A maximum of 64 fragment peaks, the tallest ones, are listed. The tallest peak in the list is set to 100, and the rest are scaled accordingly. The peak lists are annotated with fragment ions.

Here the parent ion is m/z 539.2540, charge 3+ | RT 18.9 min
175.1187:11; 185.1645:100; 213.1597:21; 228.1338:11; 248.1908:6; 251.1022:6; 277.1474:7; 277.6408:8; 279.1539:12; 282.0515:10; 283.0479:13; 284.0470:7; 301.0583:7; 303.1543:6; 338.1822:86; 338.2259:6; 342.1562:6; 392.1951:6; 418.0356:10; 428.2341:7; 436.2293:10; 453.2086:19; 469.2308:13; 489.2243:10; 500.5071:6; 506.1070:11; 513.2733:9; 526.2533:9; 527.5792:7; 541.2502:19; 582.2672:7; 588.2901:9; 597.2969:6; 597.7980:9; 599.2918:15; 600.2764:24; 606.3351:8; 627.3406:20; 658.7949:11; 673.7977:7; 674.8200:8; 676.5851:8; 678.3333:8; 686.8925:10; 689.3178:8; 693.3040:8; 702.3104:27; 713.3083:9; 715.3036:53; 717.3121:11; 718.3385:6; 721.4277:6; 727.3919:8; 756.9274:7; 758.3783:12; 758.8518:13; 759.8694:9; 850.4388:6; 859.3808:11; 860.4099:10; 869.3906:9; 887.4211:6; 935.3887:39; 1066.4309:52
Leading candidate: unknown
Measured neutral mass: 1614.740 Da

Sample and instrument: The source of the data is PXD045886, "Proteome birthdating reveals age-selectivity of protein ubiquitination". The sample was obtained from Homo sapiens. Sample conditions: treatment: vehicle (DMSO). Digestion enzyme: trypsin. The measurements used Orbitrap Fusion Lumos as the mass spectrometer and HCD for fragmentation.